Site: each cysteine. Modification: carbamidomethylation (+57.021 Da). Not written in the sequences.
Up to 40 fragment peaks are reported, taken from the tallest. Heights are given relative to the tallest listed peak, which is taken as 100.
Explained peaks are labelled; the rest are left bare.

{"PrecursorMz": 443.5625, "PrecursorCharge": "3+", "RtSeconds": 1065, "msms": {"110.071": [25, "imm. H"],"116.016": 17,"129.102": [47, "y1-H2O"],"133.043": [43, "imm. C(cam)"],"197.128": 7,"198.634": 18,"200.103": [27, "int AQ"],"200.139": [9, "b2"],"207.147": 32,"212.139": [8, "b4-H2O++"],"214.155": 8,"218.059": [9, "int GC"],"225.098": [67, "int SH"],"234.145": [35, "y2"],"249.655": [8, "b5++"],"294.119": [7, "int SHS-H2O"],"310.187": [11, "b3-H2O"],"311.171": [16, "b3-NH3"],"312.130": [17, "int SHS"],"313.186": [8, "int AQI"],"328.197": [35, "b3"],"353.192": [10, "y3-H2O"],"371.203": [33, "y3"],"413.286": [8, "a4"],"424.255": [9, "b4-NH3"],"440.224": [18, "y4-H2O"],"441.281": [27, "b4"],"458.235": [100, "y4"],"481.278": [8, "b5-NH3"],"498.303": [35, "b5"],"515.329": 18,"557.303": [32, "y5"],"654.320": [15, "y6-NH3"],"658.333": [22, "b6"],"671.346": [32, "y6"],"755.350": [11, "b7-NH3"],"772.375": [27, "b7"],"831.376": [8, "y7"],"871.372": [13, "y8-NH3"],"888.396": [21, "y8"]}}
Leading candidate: KAQIGCNVSHSK
Confidence: 99%
Not ruled out: none close
Calculated monoisotopic mass: 1327.6667 Da
Precursor error: -0.7 ppm
Matched intensity: 89%
Bonds covered: 9 of 11
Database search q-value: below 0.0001
Protein match: Large ribosomal subunit protein bL28 (rpmB, A0A2G8I208)
Species: Prevotella intermedia

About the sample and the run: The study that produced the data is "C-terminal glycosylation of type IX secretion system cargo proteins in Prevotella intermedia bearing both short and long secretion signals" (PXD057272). The specimen is from Prevotella intermedia ATCC 25611 = DSM 20706. The sample: strain: ATCC 25611; medium: brain-heart infusion and tryptic soy broth with hemin, vitamin K and cysteine; time: 24 h growth. Peptides were generated by digestion with trypsin. Mass spectrometer: Orbitrap Fusion Lumos.